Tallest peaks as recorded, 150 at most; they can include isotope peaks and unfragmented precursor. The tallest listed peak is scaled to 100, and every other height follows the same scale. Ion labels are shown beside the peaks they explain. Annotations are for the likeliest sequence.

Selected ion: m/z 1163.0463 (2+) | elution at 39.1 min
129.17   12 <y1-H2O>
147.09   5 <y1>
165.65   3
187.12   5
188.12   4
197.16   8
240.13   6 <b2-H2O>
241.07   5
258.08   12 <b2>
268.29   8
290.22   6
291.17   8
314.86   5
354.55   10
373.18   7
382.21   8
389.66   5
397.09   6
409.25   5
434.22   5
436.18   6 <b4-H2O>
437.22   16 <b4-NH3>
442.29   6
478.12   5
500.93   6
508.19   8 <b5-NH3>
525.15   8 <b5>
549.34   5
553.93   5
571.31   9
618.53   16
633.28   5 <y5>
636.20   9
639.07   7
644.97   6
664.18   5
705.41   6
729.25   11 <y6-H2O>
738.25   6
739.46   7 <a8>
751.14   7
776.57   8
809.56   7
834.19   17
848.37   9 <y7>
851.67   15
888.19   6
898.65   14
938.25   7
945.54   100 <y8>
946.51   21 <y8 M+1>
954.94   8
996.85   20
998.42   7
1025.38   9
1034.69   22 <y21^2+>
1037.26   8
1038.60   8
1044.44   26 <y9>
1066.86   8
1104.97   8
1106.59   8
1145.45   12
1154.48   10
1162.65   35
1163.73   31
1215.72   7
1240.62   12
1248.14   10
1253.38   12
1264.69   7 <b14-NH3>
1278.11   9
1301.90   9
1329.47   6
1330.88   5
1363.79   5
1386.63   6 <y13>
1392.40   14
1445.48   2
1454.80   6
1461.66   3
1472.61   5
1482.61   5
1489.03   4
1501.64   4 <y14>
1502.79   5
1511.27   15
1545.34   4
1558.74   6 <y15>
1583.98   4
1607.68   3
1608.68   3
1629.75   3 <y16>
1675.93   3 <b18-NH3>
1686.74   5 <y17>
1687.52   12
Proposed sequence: QEPVANGAGN[+0.9840]GDAVVPTNEEVEK
Match confidence: probable, 90%
Alternatives: -
Modifications: deamidation on N10
Chemical formula: C96H153N27O40
Calculated monoisotopic mass: 2324.0768 Da
Intensity explained: 34%
Backbone bonds with an ion: 12 of 22
Precursor neutral mass: 2324.078 Da
Residues whose order the peaks leave open: Q1-E2, P3-A5, G11-V14, T17-N18, E19-E22

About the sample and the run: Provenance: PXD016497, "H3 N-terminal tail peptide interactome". Source species: Xenopus laevis. Experimental condition: material: egg extract; extract: biotinylated H3.3 N-terminal tail peptide pull-down, streptavidin beads. Cleaved with trypsin. Instrument: Orbitrap Fusion, HCD. Fragment m/z values are accurate only to about 0.5.